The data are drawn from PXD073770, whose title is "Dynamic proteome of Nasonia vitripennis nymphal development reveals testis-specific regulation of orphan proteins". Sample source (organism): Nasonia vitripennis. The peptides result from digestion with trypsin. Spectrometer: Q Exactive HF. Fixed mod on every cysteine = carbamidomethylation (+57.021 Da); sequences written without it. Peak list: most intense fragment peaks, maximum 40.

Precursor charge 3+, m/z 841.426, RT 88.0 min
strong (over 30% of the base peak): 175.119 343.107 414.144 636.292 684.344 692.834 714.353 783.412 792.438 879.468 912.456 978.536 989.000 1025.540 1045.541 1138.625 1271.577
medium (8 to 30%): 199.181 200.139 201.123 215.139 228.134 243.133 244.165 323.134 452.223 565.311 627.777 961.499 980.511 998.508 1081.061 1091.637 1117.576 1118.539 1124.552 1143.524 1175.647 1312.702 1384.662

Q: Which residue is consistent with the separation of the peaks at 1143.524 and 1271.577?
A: Between the peaks lies a gap of 128.053, matching glutamine (Q), for which the residue mass is 128.059.

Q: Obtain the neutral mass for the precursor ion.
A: 2521.256 Da [(m/z − 1.00728) × 3].

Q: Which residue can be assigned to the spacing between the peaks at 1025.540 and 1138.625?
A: A gap of 113.085 fits leucine or isoleucine (L/I), residue mass 113.084.

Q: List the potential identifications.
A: WEERWENLQLILEVYQFAR
Est. probability: 0.90
Close rivals: n/a

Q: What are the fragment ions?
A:
175.119  y1
200.139  int(NL-CO)
215.139  int(LE-CO)
228.134  int(NL)
243.133  int(LE)
627.777  b9-NH3++
636.292  b9++
684.344  y5
692.834  b10++
783.412  y6
912.456  y7
1025.540  y8
1138.625  y9
1143.524  b8
1271.577  b9
1384.662  b10

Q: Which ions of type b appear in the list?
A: b8, b9 and b10.

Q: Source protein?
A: Spectrin beta chain (A0A7M7QIP2), residues 2005 to 2023 (not unique: other genes encoding it, 8).